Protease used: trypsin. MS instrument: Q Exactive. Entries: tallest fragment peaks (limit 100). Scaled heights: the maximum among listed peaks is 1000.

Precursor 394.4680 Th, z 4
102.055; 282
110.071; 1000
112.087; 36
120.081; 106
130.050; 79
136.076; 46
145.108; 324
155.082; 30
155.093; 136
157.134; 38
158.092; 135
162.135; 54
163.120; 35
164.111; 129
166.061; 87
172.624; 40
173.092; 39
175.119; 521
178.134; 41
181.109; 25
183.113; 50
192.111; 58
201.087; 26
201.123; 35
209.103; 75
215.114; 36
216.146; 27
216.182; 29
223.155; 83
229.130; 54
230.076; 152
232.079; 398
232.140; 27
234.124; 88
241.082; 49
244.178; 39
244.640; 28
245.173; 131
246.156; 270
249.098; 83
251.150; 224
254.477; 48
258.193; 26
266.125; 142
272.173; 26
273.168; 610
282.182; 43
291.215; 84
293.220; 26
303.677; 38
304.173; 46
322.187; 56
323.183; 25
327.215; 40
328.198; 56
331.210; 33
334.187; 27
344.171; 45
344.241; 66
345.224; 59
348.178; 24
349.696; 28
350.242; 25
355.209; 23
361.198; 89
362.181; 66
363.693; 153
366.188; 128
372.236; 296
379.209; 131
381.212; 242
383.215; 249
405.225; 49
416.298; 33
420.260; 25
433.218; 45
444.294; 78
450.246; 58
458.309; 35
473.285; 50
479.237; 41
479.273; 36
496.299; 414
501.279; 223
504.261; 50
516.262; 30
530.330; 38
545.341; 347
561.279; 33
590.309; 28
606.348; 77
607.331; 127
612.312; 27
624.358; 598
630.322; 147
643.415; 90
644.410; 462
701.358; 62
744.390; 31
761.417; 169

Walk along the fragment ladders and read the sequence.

Precursor m/z 394.4680 at 4+ works out to 1573.843 Da neutral mass.

Take water plus a proton (19.018) as the start and read the y series from the C-terminus:
y1 175.119: +156.101 = R
y2 246.156: +71.037 = A
y3 383.215: +137.059 = H
y4 496.299: +113.084 = L/I
y5 624.358: +128.059 = Q
y6 761.417: +137.059 = H
MH+ exceeds the last y ion by 813.43, corresponding to a stretch that the mass alone does not identify

The b ions, taken from the N-terminus, build up from a proton (1.007):
b1 273.168: +272.161 = Q with the terminal +144.10
b2 372.236: +99.068 = V
b3 501.279: +129.043 = E
b4 630.322: +129.043 = E
b5 701.358: +71.036 = A

Joining the ladders at b 701.358 and y 761.417: 113.08 = L/I

(+144.10)-QVEEALHQLHAR is the matched peptide, and its calculated mass is 1573.845 Da. Telling L from I takes more than these masses.

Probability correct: 0.99
Identified fragments:
- imm. E, 102.06
- imm. H, 110.07
- imm. R-NH3, 112.09
- intact tag, 145.11
- y1-NH3, 158.09
- internal EA-CO, 173.09
- y1, 175.12
- internal HA-CO, 181.11
- y3++, 192.11
- internal EA, 201.09
- internal HA, 209.10
- internal LH-CO, 223.16
- y2-NH3, 229.13
- a1, 245.17
- y2, 246.16
- internal LH, 251.15
- y6+++, 254.48
- internal HQ, 266.13
- b1, 273.17
- y5-NH3++, 304.17
- internal ALH, 322.19
- a2, 344.24
- b2-NH3, 355.21
- y3-NH3, 366.19
- b2, 372.24
- internal LHQ, 379.21
- y6++, 381.21
- y3, 383.22
- internal ALHQ, 450.25
- a3, 473.29
- y4-NH3, 479.27
- y4, 496.30
- b3, 501.28
- y5-NH3, 607.33
- b4-H2O, 612.31
- y5, 624.36
- b4, 630.32
- b5, 701.36
- y6-NH3, 744.39
- y6, 761.42